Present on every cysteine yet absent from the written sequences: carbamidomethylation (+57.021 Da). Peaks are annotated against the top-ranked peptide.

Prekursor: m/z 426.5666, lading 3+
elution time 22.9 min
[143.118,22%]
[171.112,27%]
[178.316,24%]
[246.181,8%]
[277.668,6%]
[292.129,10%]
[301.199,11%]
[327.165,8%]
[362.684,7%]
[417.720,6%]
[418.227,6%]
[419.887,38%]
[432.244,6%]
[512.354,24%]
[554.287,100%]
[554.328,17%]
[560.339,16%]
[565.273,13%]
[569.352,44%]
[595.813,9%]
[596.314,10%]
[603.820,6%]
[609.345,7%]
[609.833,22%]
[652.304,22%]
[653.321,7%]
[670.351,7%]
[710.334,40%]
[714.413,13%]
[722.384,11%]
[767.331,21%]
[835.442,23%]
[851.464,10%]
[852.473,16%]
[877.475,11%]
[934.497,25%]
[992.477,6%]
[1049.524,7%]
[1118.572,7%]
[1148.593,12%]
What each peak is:
| m/z | ion |
|---|---|
| 554.33 | y6 |
| 277.67 | y6++ |
| 603.82 | y14++ |
| 609.35 | z7 |
| 595.81 | z14++ |
| 653.32 | b8 |
| 670.35 | c8 |
| 1148.59 | c14 |
| 596.31 | z14++ isotope |
First choice: AEAAPAAAAPAPAAK
Certainty: 0.90
Close rivals: none found
PTMs: none; Molecular formula: C56H92N16O18; Matched intensity: 12%; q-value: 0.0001; Observed mass: 1276.678 Da

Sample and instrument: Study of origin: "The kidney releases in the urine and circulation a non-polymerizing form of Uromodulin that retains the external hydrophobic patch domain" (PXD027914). Sample details: organism: Homo sapiens; method: Orbitrap Fusion Lumos, trypsin digest, EThcD. Proteins were cut into peptides with trypsin. Peptides were fragmented with EThcD.